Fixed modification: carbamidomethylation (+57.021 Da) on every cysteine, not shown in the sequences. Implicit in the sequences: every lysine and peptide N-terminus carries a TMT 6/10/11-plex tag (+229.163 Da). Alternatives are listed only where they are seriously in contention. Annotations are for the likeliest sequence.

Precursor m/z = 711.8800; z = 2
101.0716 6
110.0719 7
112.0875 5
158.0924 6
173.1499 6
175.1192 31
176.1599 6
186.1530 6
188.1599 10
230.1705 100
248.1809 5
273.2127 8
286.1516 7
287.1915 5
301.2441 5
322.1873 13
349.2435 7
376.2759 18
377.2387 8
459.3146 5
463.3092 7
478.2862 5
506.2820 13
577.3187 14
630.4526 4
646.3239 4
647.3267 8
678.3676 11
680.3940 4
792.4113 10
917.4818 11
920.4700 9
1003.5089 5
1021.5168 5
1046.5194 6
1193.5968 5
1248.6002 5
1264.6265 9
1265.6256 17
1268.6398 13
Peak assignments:
| m/z | ion |
|---|---|
| 101.0716 | immonium Q |
| 112.0875 | immonium R-17 |
| 158.0924 | y1-17 |
| 175.1192 | y1 |
| 230.1705 | whole tag |
| 286.1516 | y2-17 |
| 349.2435 | a1 |
| 377.2387 | b1 |
| 478.2862 | a2 |
| 506.2820 | b2 |
| 577.3187 | b3 |
| 678.3676 | b4 |
| 792.4113 | b5 |
| 917.4818 | y8 |
| 920.4700 | b6 |
| 1003.5089 | b7-18 |
| 1021.5168 | b7 |
| 1046.5194 | y9 |
Matches:
#1 FEATNQTVQR (prob. 99%)
Modified residues: only the fixed ones; Elemental formula: C58[13C]4H100N17[15N]O20; Precursor error: -0.8 ppm; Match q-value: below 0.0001; Observed mass: 1421.745 Da; Order not shown by the fragments: V8-Q9

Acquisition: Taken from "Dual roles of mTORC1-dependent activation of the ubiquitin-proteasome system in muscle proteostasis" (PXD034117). Biological source: Mus musculus. The sample: material: skeletal muscle. Proteins were cut into peptides with trypsin. The spectra were recorded on Q Exactive HF.